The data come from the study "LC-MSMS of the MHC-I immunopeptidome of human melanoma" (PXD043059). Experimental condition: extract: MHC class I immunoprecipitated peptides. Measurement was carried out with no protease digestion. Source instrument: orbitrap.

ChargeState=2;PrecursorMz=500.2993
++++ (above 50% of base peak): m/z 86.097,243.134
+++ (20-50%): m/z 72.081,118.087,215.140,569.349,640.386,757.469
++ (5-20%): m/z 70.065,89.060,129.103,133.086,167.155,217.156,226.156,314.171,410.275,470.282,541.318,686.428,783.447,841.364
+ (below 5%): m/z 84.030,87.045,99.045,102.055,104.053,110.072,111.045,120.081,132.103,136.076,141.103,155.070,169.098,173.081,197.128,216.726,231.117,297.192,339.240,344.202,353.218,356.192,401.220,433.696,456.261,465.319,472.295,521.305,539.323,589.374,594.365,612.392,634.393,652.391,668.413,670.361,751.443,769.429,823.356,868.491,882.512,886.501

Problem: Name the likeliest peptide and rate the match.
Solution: IEAPKLMVV
Assignment confidence: 99%

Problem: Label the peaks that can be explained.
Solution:
ion	m/z
y1	118.087
y2	217.156
y5	589.374
y6	686.428
y7	757.469
y8	886.501
b2	243.134
b3	314.171
b5	539.323
b6	652.391
b7	783.447
b8	882.512
y8-H2O	868.491
b5-H2O	521.305
b6-H2O	634.393
a2	215.140
int AP-CO	141.103
int AP	169.098
int PK	226.156
int MV	231.117
int APK	297.192
int PKL	339.240
int LMV	344.202
int APKL	410.275
int PKLM	470.282
int KLMV	472.295
int PKLMV	569.349
immonium P	70.065
immonium V	72.081
immonium L/I	86.097
immonium E	102.055
immonium M	104.053